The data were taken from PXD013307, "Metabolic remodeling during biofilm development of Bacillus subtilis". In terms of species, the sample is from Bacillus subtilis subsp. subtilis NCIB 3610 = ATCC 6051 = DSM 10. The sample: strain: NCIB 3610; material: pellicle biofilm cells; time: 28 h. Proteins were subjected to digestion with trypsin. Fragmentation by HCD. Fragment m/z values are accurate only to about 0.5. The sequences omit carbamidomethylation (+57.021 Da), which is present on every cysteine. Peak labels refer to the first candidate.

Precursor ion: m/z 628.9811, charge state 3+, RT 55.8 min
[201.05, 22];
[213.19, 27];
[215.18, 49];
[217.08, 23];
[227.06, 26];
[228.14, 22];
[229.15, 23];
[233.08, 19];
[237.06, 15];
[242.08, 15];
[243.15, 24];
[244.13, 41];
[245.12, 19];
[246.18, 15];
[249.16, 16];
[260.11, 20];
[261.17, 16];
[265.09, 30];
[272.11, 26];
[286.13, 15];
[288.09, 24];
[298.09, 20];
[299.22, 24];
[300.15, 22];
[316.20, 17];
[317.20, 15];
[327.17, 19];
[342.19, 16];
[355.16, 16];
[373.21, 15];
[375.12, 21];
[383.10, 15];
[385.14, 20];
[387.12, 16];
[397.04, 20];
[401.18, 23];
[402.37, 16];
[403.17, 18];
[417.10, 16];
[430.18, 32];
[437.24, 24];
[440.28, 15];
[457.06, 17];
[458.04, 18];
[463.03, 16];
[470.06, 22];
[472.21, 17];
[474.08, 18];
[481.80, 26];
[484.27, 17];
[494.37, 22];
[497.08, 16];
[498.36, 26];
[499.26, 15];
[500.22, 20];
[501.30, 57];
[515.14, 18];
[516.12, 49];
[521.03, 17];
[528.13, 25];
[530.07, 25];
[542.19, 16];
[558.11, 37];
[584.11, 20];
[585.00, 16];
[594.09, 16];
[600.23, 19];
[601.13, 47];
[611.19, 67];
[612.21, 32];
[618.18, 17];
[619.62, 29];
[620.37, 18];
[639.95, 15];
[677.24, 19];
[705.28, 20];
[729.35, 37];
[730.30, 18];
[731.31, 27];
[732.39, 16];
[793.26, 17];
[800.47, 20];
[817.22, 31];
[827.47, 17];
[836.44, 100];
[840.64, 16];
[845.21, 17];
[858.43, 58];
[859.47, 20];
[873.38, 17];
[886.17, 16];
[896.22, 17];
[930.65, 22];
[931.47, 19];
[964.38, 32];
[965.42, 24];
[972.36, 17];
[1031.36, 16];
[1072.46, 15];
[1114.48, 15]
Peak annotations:
mz,ion
260.11,y2
373.21,y3
430.18,y4
501.30,y5
600.23,y6
729.35,y7
858.43,y8
1072.46,y10
705.28,y13++
375.12,b3
730.30,y7 isotope
859.47,y8 isotope
Best match: MNETSSYTIEEVAGLLK
Assignment confidence: 0.99
Calculated monoisotopic mass: 1883.9186 Da | Intensity explained: 14% | Cleavages seen: 10 of 16 | Protein: Uncharacterized protein YvgK (yvgK, O32207) | Position in protein: 1-17 | Organism: Bacillus subtilis